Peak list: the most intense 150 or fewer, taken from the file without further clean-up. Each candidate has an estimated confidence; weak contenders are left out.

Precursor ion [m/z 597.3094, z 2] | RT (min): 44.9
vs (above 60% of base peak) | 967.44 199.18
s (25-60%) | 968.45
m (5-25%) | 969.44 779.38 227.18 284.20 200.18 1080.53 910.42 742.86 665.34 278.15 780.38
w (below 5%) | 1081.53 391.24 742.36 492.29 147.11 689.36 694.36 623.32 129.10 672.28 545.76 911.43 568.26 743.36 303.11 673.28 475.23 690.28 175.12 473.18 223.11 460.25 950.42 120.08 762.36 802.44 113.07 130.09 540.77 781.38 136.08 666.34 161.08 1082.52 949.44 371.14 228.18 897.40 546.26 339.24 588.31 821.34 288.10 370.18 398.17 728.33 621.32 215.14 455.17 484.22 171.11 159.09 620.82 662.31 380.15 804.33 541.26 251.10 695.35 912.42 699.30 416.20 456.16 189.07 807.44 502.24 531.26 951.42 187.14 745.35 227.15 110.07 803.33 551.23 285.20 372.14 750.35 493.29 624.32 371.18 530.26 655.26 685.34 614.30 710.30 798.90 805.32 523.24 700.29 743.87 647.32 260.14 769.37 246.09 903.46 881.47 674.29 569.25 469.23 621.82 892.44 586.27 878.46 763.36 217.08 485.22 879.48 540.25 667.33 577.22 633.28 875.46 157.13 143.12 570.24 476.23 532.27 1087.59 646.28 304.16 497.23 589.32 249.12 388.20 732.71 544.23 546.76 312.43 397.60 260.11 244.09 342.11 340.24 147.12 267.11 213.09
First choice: LIGMN(+0.98)C(+57.02)ILMK
Certainty: very strong
Modified residues: deamidation on N5 and carbamidomethylation on C6 | Elemental formula: C51H92N12O14S3 | Calculated mass: 1192.6018 Da | Explained intensity: 73% | From protein: Ribonucleoside-diphosphate reductase subunit M2 B (RRM2B, Q7LG56) | Protein positions: 274-283 | Species: Homo sapiens | Residues the ladder does not order: N5-I7
Assigned peaks:
y1-H2O	129.10
y1-NH3	130.09
internal IG-CO	143.12
y1	147.11
internal GM-CO	161.08
internal IG	171.11
internal GM	189.07
a2	199.18
a2+i	200.18
b2	227.18
b2+i	228.18
y2-H2O	260.14
y2	278.15
b3	284.20
b3+i	285.20
y3	391.24
y8^2	484.22
internal N(+0.98)C(+57.02)IL	502.24
y9^2	540.77
y5-NH3	647.32
b6-H2O	672.28
b6-H2O+i	673.28
b6-H2O+2i	674.29
y6-NH3	762.36
y6-NH3+i	763.36
y6	779.38
y6+i	780.38
y6+2i	781.38
y7	910.42
y7+i	911.43
y7+2i	912.42
y8-NH3	950.42
y8-NH3+i	951.42
y8	967.44
y8+i	968.45
y8+2i	969.44
y9	1080.53
y9+i	1081.53

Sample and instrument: Sample origin: Homo sapiens. Fragmentation: HCD.